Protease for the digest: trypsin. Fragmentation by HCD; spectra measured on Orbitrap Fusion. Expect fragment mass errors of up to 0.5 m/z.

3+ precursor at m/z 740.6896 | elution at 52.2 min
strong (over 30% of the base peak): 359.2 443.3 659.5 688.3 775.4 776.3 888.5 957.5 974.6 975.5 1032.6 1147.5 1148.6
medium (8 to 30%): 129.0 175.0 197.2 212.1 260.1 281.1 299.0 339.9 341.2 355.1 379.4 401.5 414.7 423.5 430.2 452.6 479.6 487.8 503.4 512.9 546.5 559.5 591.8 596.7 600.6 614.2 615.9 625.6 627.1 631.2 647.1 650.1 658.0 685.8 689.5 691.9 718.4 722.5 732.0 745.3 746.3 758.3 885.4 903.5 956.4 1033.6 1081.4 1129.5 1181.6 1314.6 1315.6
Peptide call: PNAGYGANTGAVDGSLSEEAALR
Est. probability: 0.99
Also possible: nothing close
Mods: none
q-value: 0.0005
Peptide ends: one end was not made by the enzyme
Stretches of unproven order: P1-N2, A3-Y5, G6-A7, T9-G10, A21-L22
What each peak is: [(175.0, "y1"), (212.1, "b2"), (341.2, "y3-H2O"), (359.2, "y3"), (430.2, "y4"), (487.8, "b11²⁺"), (503.4, "b5"), (559.5, "y5"), (614.2, "b7-NH3 or b14-H2O²⁺"), (631.2, "b7"), (658.0, "b15-H2O²⁺"), (659.5, "y13²⁺"), (688.3, "y6"), (689.5, "y6 M+1"), (745.3, "b8"), (775.4, "y7"), (776.3, "y7 M+1"), (885.4, "b10-H2O"), (888.5, "y8"), (903.5, "b10"), (956.4, "b11-H2O"), (974.6, "b11"), (975.5, "y9"), (1032.6, "y10"), (1033.6, "y10 M+1"), (1147.5, "y11"), (1148.6, "y11 M+1"), (1314.6, "b15-H2O"), (1315.6, "b15-H2O M+1")]